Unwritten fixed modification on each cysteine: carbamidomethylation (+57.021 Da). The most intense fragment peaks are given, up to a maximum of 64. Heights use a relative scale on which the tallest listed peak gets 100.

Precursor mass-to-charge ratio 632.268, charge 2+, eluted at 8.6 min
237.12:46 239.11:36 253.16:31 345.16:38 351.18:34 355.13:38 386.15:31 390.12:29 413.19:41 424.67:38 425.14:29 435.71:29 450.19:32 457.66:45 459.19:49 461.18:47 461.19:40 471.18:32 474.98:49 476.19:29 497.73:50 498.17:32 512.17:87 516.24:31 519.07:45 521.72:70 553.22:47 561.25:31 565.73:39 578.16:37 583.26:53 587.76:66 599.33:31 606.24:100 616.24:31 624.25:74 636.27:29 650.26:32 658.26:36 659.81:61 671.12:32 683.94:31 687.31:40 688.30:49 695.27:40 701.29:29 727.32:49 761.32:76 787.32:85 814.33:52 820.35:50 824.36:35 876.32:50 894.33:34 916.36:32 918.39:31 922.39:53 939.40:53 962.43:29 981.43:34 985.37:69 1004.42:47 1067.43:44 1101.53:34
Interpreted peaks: b2 +TH (239.11) | b3 +M[+15.9949] (386.15) | b5 +HT (624.25) | b6 +Y (787.32) | b7 +E (916.36) | b5-H2O (606.24) | b8-H2O (985.37)
Call: THM[+15.9949]HTYESEI [confident]
Modified residues: oxidation on M3; Theoretical neutral mass: 1262.5238 Da; Observed mass: 1262.521 Da

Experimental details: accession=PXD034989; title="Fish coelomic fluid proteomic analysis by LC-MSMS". Proteins were subjected to digestion with trypsin. The instrument was timsTOF Pro.